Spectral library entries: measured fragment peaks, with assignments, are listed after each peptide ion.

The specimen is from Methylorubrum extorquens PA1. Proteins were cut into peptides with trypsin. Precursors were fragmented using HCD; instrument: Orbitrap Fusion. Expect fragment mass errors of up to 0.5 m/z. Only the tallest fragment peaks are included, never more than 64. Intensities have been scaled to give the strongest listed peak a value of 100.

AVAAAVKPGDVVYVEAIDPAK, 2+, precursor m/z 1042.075
```
* 315.3 (100%) y3
* 384.3 (87%) b5
* 1472.9 (83%) y14
* 483.4 (67%) b6
* 1474.0 (62%) y14 iso1
* 934.4 (56%)
* 801.3 (43%) y15^2+
* 1006.6 (36%) y20^2+
* 285.2 (35%) a4
* 129.1 (33%) y1-18
* 412.2 (31%) y4-18
* 938.9 (30%)
* 842.4 (28%) y8
* 385.3 (27%) b5 iso1
* 1025.7 (27%)
* 1005.2 (25%)
* 272.2 (25%)
* 685.7 (24%)
* 841.6 (24%)
* 1602.1 (23%)
* 614.3 (23%) y6
* 721.1 (23%)
* 367.3 (22%)
* 1033.8 (22%)
* 963.4 (22%)
* 923.0 (22%)
* 792.3 (22%)
* 898.8 (21%)
* 356.3 (21%) a5
* 455.4 (21%) a6
* 498.5 (20%)
* 973.9 (20%)
* 1032.5 (19%)
* 1020.8 (19%)
* 175.2 (19%)
* 999.7 (19%)
* 1474.9 (19%)
* 1444.9 (19%)
* 313.3 (18%) b4
* 725.0 (18%)
* 341.3 (18%)
* 594.0 (17%)
* 229.1 (17%)
* 809.5 (17%)
* 880.6 (17%) b10
* 854.0 (16%)
* 214.0 (16%) a3
* 1007.3 (16%)
* 147.0 (16%) y1
* 1020.1 (16%)
* 872.2 (15%)
* 937.6 (15%)
* 778.7 (15%)
* 802.8 (14%)
* 856.5 (14%)
* 573.6 (14%)
* 793.8 (14%)
* 953.9 (14%)
* 882.5 (14%)
* 185.1 (14%)
* 159.1 (14%)
* 736.5 (14%)
* 871.0 (14%)
* 927.3 (14%)
```
ID confidence: almost certain, 99%

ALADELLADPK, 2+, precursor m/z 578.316
```
* 157.1 (100%) a2
* 185.1 (76%) b2
* 244.2 (76%) y2
* 971.7 (52%) y9
* 120.1 (23%)
* 129.2 (21%) y1-18
* 429.3 (21%)
* 900.7 (21%) y8
* 543.5 (20%) y5
* 569.5 (20%) parent-18^2+
* 572.7 (19%)
* 542.6 (19%)
* 412.6 (17%)
* 698.4 (17%)
* 359.5 (17%) y3
* 656.6 (16%) y6
* 728.6 (16%)
* 256.2 (14%) b3
* 613.5 (13%) b6
* 226.1 (13%)
* 694.8 (13%)
* 187.1 (12%)
* 629.8 (12%)
* 972.6 (12%) y9 iso1
* 684.7 (12%)
* 299.2 (12%)
* 300.3 (12%)
* 243.1 (11%)
* 537.8 (11%)
* 430.3 (11%)
* 316.2 (11%)
* 561.4 (11%)
* 600.6 (11%)
* 760.7 (11%)
* 527.4 (11%)
* 158.1 (9%)
* 599.6 (9%)
* 804.8 (9%)
* 200.2 (9%)
* 535.9 (8%)
* 749.7 (8%)
* 456.3 (8%)
* 298.2 (8%)
* 531.8 (8%)
* 472.7 (8%)
* 431.2 (8%)
* 791.4 (8%)
* 785.7 (7%) y7
* 614.4 (7%)
* 268.4 (7%)
* 246.0 (7%)
* 245.2 (7%)
* 400.7 (7%)
* 676.2 (7%)
* 143.2 (7%)
* 147.1 (7%) y1
* 487.0 (7%)
* 498.3 (7%)
* 628.6 (7%)
* 356.3 (7%)
* 446.4 (7%)
* 171.1 (7%)
* 606.9 (7%)
* 550.1 (6%)
```
ID confidence: almost certain, 99%